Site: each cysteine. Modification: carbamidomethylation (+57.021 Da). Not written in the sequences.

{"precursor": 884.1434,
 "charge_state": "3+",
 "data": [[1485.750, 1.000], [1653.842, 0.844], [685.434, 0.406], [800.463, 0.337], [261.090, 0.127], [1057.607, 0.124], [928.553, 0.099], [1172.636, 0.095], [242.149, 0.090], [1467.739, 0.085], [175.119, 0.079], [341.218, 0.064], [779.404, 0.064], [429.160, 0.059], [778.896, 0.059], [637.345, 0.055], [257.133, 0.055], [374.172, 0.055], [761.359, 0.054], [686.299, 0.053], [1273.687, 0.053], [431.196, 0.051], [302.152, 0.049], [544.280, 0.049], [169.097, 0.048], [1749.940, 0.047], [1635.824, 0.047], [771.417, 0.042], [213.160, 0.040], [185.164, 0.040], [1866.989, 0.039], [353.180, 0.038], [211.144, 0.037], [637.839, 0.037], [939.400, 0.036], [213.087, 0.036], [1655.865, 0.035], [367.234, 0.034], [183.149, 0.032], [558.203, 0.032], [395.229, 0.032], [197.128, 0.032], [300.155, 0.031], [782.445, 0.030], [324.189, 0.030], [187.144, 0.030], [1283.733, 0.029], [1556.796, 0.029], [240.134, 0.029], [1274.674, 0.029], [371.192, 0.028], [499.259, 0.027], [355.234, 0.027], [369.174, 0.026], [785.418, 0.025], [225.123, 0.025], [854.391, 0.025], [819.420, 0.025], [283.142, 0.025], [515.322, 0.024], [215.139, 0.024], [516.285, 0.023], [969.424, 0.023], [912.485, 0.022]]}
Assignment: GLMELQLVLPAPDTDEKN[Deamidated]GLNLLR (near certain, 99%)
Monoisotopic mass: 2649.4048 Da; Precursor error: +1.4 ppm; Cleavages seen: 15 of 23; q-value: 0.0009; Order not shown by the fragments: G1-M3, Q6-L7, V8-L9, P12-D13, G19-L20, N21-L23
Matched peaks: 169.097 (int. PA), 175.119 (y1), 183.149 (int. LP-CO), 185.164 (int. LV-CO), 211.144 (int. LP), 213.087 (int. PD), 213.160 (int. LV), 242.149 (int. LQ), 261.090 (int. ME), 302.152 (b3), 341.218 (int. QLV), 353.180 (int. ELQ-H2O), 355.234 (int. LQL), 371.192 (int. ELQ), 374.172 (int. LME), 429.160 (int. PDTD), 431.196 (b4), 515.322 (y4), 516.285 (a5), 544.280 (b5), 558.203 (int. PDTDE), 637.345 (y11++), 685.434 (y6), 686.299 (int. PDTDEK), 778.896 (y14++), 779.404 (y14++ iso1), 785.418 (b7), 800.463 (y7), 928.553 (y8), 1057.607 (y9), 1172.636 (y10), 1273.687 (y11), 1467.739 (y13-H2O), 1485.750 (y13), 1556.796 (y14), 1635.824 (y15-H2O), 1653.842 (y15)

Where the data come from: The specimen is from Cricetulus griseus. Conditions of this sample: strain: CHO cells; material: cells; extract: membrane fraction. Proteins were subjected to digestion with trypsin. Analysis was carried out on Q Exactive HF. Where isotope peaks gave a fragment's charge, it was converted to its singly charged m/z.